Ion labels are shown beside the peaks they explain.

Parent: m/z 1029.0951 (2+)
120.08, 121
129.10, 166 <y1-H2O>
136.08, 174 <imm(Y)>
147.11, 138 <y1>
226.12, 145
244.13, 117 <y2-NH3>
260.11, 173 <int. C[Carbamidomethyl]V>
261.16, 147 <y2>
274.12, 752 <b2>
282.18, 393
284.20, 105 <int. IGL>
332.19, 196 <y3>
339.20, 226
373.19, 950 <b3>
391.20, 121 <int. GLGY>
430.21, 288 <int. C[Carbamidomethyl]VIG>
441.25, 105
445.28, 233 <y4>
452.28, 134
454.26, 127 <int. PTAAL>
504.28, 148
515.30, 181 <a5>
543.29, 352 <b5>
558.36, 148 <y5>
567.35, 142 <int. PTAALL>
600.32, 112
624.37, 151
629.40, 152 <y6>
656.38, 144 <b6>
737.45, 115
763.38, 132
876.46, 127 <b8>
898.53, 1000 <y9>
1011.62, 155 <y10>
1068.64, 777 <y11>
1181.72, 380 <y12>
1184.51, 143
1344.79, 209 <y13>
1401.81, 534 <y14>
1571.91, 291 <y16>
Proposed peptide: IC[Carbamidomethyl]VIGLGYIGLPTAALLANK
P(correct): 99%
Modifications: carbamidomethylation on C2 | Elemental formula: C95H161N23O25S | Measured neutral mass: 2056.176 Da | Order not shown by the fragments: I1-C2, P12-A14

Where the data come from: Experimental condition: organism: microbial mat metagenome (Epsilon- and Gammaproteobacteria); material: filamentous microbial biofilm; setting: shallow-water marine gas vent, about 3 m depth; extract: total protein, Laemmli buffer and urea, in-gel trypsin digest; method: label-free nanoLC-MS/MS, C18, Q Exactive HF, data-dependent acquisition. Proteins were subjected to digestion with trypsin.